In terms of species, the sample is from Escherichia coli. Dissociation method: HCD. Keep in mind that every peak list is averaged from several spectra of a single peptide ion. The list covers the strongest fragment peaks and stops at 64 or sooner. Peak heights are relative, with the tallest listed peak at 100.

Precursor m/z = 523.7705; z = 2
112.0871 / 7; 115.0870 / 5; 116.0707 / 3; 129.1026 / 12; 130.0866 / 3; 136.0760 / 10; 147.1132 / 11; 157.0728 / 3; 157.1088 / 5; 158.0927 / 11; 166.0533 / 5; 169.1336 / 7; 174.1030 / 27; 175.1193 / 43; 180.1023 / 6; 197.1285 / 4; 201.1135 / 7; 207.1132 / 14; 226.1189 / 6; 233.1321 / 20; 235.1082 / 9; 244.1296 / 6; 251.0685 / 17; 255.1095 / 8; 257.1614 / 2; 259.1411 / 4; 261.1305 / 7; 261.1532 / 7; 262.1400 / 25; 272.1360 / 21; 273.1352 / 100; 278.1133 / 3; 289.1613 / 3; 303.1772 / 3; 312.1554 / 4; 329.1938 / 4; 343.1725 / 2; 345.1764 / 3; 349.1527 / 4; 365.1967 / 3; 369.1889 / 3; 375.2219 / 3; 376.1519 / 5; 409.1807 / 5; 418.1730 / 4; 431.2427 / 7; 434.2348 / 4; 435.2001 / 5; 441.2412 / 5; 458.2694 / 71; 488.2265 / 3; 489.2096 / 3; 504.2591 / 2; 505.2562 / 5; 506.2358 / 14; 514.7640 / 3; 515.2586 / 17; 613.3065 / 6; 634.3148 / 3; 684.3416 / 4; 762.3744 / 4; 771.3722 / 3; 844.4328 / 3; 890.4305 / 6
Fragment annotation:
112.0871 → imm(R-NH3)
157.1088 → y1-H2O
158.0927 → y1-NH3
175.1193 → y1
259.1411 → y2-NH3
273.1352 → y5-H2O++
434.2348 → y4
514.7640 → precursor-H2O++
515.2586 → precursor-NH3++
613.3065 → b5
634.3148 → y6
684.3416 → b6
762.3744 → y7
771.3722 → b7
890.4305 → y8
Peptide candidates:
* RQQAEASTR [high]
Modifications: none
Molecular formula: C40H71N17O16
Calculated mass: 1045.5265 Da
Share of listed intensity explained: 35%
From protein: Peptide chain release factor RF1 (prfA, P0A7I0)
Residues: 286-294
Taxon: Escherichia coli
Order taken from the database: A4-E5